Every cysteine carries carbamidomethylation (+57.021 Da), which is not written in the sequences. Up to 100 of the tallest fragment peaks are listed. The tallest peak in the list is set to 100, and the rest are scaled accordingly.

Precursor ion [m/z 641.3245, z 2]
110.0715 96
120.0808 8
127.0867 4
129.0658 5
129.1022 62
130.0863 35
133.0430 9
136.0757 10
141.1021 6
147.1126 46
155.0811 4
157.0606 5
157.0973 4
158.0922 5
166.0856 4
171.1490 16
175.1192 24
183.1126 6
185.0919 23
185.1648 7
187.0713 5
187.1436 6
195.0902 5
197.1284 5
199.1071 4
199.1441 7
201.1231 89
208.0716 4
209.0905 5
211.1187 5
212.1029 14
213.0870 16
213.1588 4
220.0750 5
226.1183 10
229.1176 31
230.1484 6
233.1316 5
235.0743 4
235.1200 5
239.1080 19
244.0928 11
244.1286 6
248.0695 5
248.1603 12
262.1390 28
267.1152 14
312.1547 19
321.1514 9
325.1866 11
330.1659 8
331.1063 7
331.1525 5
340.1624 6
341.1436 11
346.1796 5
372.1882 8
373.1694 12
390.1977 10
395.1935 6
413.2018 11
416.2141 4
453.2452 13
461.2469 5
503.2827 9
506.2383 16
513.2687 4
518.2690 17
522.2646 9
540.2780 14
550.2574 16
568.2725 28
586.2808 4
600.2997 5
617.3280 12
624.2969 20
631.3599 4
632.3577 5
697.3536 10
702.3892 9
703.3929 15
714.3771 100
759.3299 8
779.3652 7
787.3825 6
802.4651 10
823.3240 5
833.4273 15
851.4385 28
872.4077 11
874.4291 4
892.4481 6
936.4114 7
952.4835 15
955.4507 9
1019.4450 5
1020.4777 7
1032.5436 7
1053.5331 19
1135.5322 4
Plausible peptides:
* DLTTHPNLQDK - very strong, 99%
PTMs: none
Share of listed intensity explained: 62%
Precursor neutral mass: 1280.634 Da
Matched peaks: 147.1126 (y1 +K) | 262.1390 (y2 +D) | 390.1977 (y3 +Q) | 503.2827 (y4 +L) | 617.3280 (y5 +N) | 714.3771 (y6 +P) | 851.4385 (y7 +H) | 952.4835 (y8 +T) | 1053.5331 (y9 +T) | 229.1176 (b2 +DL) | 330.1659 (b3 +T) | 568.2725 (b5 +TH) | 779.3652 (b7 +PN) | 892.4481 (b8 +L) | 1135.5322 (b10 +QD) | 129.1022 (y1-H2O) | 130.0863 (y1-NH3) | 244.1286 (y2-H2O) | 372.1882 (y3-H2O) | 373.1694 (y3-NH3) | 600.2997 (y5-NH3) | 697.3536 (y6-NH3) | 833.4273 (y7-H2O) | 518.2690 (y9-H2O^2+) | 312.1547 (b3-H2O) | 413.2018 (b4-H2O) | 550.2574 (b5-H2O) | 201.1231 (a2) | 540.2780 (a5) | 212.1029 (PN internal) | 235.1200 (HP internal) | 244.0928 (QD internal) | 325.1866 (PNL internal) | 340.1624 (TTH internal) | 453.2452 (LTTH internal) | 110.0715 (imm(H))

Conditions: The study covers Spodoptera frugiperda and Trichoplusia ni. The sample: strain: Sf21; material: cells; extract: tryptic peptides, high pH reversed-phase prefractionated; method: MaxQuant Andromeda peak list, HCD FTMS. Protein digestion was performed with trypsin. Peaks come from MaxQuant's processed lists, in which most multiply charged fragments are given as 1+.